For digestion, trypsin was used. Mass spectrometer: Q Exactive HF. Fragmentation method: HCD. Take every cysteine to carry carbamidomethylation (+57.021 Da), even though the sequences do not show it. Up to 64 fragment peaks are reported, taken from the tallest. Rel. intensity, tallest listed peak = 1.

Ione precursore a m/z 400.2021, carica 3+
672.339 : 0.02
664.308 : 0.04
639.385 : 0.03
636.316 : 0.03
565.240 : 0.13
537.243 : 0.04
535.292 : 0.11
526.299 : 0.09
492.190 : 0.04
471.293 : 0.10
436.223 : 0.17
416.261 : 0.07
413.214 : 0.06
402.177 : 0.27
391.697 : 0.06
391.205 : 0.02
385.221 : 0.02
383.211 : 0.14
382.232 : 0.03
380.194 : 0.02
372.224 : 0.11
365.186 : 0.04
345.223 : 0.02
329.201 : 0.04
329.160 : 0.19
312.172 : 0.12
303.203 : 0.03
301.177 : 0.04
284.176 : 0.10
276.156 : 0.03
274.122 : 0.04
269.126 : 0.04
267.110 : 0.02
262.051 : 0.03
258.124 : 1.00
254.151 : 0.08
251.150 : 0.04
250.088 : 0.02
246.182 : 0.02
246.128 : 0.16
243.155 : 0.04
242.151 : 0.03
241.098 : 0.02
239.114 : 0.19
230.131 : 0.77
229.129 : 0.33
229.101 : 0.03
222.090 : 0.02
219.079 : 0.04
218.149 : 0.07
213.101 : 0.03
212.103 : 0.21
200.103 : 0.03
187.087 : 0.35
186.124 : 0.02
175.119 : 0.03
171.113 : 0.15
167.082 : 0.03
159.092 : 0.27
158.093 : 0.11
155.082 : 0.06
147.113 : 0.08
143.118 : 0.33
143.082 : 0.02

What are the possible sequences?
THYYVVAM[Oxidation]AK (99%)

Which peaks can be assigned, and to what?
147.11 y_1 | 218.15 y_2 | 239.11 b_2 | 274.12 b_4-H2O²⁺ | 365.19 y_3 | 372.22 y_4-CH4SO | 402.18 b_3 | 436.22 y_4 | 471.29 y_5-CH4SO | 535.29 y_5 | 537.24 a_4 | 565.24 b_4 | 636.32 a_5 | 664.31 b_5